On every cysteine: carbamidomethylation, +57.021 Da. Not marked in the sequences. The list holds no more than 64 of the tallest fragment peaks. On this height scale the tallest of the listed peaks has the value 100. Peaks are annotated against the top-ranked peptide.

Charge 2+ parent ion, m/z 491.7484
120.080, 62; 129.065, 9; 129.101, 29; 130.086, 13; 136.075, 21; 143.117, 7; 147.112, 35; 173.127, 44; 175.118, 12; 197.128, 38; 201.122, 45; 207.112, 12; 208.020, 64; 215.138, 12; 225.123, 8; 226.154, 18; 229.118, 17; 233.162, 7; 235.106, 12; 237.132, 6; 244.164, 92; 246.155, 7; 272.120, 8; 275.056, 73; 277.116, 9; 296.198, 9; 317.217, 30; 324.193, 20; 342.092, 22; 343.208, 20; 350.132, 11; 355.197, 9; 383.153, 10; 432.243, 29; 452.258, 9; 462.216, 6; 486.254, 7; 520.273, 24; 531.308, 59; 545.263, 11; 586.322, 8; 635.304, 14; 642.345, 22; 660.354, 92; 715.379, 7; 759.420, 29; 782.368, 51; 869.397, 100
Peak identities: 120.080 -> immonium F, 129.101 -> y1-H2O, 130.086 -> y1-NH3, 147.112 -> y1, 173.127 -> a2, 201.122 -> b2, 226.154 -> y2-H2O, 244.164 -> y2, 350.132 -> internal SFD, 355.197 -> y3-H2O, 520.273 -> y4, 635.304 -> y5, 782.368 -> y6, 869.397 -> y7
Proposed peptides:
* ISFDFEPK - 99%
Formula: C47H67N9O14 | Theoretical neutral mass: 981.4807 Da | Mass error: +1.5 ppm | Share of listed intensity explained: 43% | Backbone bonds with an ion: 6 of 7 | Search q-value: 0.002 | Residues the ladder does not order: F5-E6

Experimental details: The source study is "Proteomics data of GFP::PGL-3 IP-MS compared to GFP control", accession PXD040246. Material from Caenorhabditis elegans was analysed. The sample: material: embryos; treatment: heat stress (26 °C); extract: GFP-Trap immunoprecipitation. The proteins had been digested by trypsin. Instrument and fragmentation method: Orbitrap Exploris 480, HCD.